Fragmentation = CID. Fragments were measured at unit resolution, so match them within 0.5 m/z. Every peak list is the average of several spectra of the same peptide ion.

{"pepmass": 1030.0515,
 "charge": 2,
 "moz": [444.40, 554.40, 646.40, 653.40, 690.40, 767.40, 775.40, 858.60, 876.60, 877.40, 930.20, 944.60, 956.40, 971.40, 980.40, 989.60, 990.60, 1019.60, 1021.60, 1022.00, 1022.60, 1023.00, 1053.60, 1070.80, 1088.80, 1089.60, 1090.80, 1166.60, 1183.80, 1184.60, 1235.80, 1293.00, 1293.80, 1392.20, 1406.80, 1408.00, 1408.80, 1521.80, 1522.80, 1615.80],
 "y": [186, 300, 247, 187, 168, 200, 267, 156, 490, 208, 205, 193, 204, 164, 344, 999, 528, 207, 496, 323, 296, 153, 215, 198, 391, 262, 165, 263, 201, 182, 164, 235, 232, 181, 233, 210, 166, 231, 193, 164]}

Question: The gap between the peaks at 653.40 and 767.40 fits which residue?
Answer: The residue matching the gap of 114.00 is asparagine (N), residue mass 114.04.

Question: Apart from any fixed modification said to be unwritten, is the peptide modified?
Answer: None to report.

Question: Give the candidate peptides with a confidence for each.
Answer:
1. VPVLEDNGFVLTESDAILK (prob. 99%)

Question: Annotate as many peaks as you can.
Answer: 444.40 [y4], 646.40 [y6], 653.40 [b6], 767.40 [b7], 775.40 [y7], 858.60 [y8-H2O], 876.60 [y8], 877.40 [y8 13C], 971.40 [b9], 980.40 [y18 2+], 989.60 [y9], 990.60 [y9 13C], 1022.00 [parent-NH3 2+], 1053.60 [b10-NH3], 1070.80 [b10 or y10-H2O], 1088.80 [y10], 1166.60 [b11-NH3], 1183.80 [b11], 1235.80 [y11], 1293.00 [y12], 1293.80 [y12 13C], 1406.80 [y13], 1408.00 [y13 13C], 1521.80 [y14], 1522.80 [y14 13C], 1615.80 [b15]

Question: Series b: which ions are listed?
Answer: b6, b7, b9, b11 and b15.

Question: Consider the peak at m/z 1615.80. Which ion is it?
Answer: The ion observed at m/z 1615.80 is b15. It represents the first 15 residues (VPVLEDNGFVLTESD), charge 1+.

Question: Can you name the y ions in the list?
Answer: y4, y6, y7, y8, y9, y10, y11, y12, y13, y14 and y18.

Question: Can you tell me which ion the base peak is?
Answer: The ion observed at m/z 989.60 is y9. It represents the last 9 residues (LTESDAILK), charge 1+.